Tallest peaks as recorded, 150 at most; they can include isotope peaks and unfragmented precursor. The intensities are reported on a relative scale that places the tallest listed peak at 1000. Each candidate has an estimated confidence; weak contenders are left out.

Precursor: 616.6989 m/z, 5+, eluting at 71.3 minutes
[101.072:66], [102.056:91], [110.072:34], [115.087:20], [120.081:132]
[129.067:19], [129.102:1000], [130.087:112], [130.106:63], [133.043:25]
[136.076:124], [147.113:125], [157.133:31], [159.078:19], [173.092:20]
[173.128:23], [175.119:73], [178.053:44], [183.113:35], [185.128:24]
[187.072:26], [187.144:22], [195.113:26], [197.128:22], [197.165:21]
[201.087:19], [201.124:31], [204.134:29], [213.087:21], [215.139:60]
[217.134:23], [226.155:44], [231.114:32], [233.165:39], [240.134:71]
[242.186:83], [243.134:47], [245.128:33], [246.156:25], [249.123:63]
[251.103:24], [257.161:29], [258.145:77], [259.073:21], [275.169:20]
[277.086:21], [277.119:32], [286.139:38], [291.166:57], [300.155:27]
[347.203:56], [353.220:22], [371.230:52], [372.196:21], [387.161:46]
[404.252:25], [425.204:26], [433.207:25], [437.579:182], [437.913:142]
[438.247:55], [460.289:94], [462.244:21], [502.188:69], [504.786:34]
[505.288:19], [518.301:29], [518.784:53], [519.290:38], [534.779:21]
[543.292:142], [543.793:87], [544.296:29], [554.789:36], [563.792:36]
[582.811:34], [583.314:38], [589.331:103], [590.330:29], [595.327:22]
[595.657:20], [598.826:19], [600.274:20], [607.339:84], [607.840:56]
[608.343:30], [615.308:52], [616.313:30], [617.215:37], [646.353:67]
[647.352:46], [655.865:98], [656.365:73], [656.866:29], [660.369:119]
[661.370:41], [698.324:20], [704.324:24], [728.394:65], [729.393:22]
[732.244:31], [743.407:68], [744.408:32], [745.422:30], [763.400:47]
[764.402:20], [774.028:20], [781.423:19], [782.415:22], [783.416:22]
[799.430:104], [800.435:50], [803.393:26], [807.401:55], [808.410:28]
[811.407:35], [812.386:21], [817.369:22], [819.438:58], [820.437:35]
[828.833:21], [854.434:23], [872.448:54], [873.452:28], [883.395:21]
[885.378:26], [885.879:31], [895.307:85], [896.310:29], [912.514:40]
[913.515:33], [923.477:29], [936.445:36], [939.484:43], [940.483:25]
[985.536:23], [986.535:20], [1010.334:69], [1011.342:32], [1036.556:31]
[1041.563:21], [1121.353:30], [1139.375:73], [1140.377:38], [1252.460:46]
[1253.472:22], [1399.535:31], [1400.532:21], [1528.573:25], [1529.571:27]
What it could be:
- LKEFLEDYDDDRDDPKYYRGSALQK [0.90]
Mass error: +0.3 ppm
Explained intensity: 44%
Cleavages seen: 9 of 24
Organism: Homo sapiens
Neutral mass: 3078.458 Da
Annotated peaks:
147.113,y1
275.169,y2
543.292,y9^2
607.339,y10^2
655.865,y11^2
437.579,y11^3
774.028,y19^3
242.186,b2
371.230,b3
518.301,b4
885.378,b14^2
129.102,y1-H2O
130.087,y1-NH3
257.161,y2-H2O
258.145,y2-NH3
534.779,y9-NH3^2
598.826,y10-NH3^2
353.220,b3-H2O
387.161,internal DDR
502.188,internal DDDR
101.072,Q immonium
102.056,E immonium
120.081,F immonium
136.076,Y immonium
130.106,y1-H2O M+1
437.913,y11^3 M+1
438.247,y11^3 M+2
543.793,y9^2 M+1
544.296,y9^2 M+2
607.840,y10^2 M+1
608.343,y10^2 M+2
656.365,y11^2 M+1
656.866,y11^2 M+2
885.879,b14^2 M+1

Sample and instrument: Derived from Homo sapiens. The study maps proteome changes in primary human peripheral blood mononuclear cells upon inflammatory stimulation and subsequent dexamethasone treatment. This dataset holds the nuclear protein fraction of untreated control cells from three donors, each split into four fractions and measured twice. Recorded for this sample: material: peripheral blood mononuclear cells; treatment: untreated control; extract: nuclear proteins; method: Q Exactive LC-MS/MS. Protein cleavage by trypsin. Fragmentation mode: HCD.